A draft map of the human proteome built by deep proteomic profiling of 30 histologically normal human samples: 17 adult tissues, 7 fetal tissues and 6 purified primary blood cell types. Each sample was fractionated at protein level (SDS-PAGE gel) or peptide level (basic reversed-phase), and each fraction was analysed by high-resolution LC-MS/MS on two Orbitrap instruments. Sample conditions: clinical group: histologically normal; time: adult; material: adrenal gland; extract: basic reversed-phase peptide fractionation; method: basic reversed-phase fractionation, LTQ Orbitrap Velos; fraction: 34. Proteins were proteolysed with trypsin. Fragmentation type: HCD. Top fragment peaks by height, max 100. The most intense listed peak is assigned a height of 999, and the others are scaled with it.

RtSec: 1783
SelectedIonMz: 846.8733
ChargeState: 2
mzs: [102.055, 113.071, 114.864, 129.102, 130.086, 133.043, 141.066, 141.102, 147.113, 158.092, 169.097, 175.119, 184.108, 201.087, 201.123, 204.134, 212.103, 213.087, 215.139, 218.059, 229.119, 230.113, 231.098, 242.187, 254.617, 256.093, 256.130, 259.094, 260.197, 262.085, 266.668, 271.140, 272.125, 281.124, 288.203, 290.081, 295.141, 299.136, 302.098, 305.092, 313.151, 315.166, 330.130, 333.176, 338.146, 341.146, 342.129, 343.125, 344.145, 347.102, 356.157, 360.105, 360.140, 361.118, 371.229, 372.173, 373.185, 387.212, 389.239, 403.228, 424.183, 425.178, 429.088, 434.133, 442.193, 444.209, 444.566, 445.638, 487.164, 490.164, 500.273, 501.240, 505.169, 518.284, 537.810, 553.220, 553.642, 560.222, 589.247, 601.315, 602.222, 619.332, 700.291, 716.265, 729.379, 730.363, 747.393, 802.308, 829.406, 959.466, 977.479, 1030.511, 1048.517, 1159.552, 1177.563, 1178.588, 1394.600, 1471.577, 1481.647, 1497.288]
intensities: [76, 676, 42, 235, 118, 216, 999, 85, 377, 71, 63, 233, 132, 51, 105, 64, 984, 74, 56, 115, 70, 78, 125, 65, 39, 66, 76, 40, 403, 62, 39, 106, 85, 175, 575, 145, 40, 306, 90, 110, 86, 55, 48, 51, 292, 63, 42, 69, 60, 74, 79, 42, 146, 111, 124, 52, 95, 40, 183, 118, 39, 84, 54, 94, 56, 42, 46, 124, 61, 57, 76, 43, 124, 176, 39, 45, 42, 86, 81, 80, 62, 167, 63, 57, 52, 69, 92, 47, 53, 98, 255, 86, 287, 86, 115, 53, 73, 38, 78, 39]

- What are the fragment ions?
  y1 (147.113), y2 (260.197), y3 (389.239), y4 (518.284), y5 (619.332), y6 (747.393), y8 (977.479), y9 (1048.517), y10 (1177.563), y12 (1394.600), y13 (1481.647), b1 (141.066), b2 (212.103), b3 (299.136), b4 (356.157), b7 (716.265), y1-H2O (129.102), y1-NH3 (130.086), y2-H2O (242.187), y3-H2O (371.229), y4-H2O (500.273), y5-H2O (601.315), y6-H2O (729.379), y6-NH3 (730.363), y8-H2O (959.466), y9-H2O (1030.511), y10-H2O (1159.552), b3-H2O (281.124), b4-H2O (338.146), a1 (113.071), a2 (184.108), a3 (271.140), int. EA (201.087), int. ET-H2O (213.087), int. GC(+57.02) (218.059), int. TQ (230.113), int. ET (231.098), int. EE (259.094), int. C(+57.02)E-CO (262.085), int. C(+57.02)E (290.081), int. SGC(+57.02) (305.092), int. EAE (330.130), int. TEE-H2O (342.129), int. GC(+57.02)E (347.102), int. TEE (360.140), int. C(+57.02)EA (361.118), int. SGC(+57.02)E (434.133), int. C(+57.02)EAE (490.164), immonium E (102.055), immonium C(cam) (133.043)

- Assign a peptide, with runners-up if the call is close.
  #1 (+43.01)-PASGC(+57.02)EAETQTEELK [firm, 99%]

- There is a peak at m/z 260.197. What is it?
  mz=260.197; ion=y2; description=the last 2 residues (LK), charge 1+